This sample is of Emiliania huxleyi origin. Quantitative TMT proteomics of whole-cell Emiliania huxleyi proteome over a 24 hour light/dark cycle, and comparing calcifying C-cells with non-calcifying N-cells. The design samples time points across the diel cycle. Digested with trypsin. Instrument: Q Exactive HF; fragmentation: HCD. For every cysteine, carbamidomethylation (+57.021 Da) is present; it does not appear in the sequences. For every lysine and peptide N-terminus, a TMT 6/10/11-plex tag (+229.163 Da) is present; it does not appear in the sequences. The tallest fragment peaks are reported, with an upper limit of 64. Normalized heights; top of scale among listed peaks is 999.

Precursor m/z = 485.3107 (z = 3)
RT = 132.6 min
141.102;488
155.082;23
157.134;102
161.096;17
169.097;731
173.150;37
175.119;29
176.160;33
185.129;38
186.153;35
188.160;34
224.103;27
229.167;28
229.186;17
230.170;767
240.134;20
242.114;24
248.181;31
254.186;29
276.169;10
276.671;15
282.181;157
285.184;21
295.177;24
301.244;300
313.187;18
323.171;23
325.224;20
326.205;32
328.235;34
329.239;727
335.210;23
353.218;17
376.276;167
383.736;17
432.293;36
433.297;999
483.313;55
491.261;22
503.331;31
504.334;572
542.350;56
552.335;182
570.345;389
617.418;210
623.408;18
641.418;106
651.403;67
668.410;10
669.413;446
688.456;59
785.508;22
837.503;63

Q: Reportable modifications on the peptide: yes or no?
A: None.

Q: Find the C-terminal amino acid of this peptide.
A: Lysine (K)

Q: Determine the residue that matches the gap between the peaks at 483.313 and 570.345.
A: Here the gap is 87.032, a match for serine (S) with its residue mass of 87.032.

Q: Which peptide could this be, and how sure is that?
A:
#1 VPGSVPALAGK [99%]

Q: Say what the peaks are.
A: 141.102 (internal PA-CO), 155.082 (internal PG), 157.134 (internal AL-CO), 169.097 (internal PA), 185.129 (internal AL), 224.103 (internal PGS-H2O), 230.170 (intact tag), 242.114 (internal PGS), 282.181 (internal PAL), 301.244 (a_1), 313.187 (internal ALAG), 329.239 (b_1), 353.218 (internal PALA), 376.276 (y_1), 433.297 (y_2), 483.313 (b_3), 504.334 (y_3), 542.350 (a_4), 552.335 (b_4-H2O), 570.345 (b_4), 617.418 (y_4), 641.418 (a_5), 651.403 (b_5-H2O), 669.413 (b_5), 688.456 (y_5), 785.508 (y_6), 837.503 (b_7)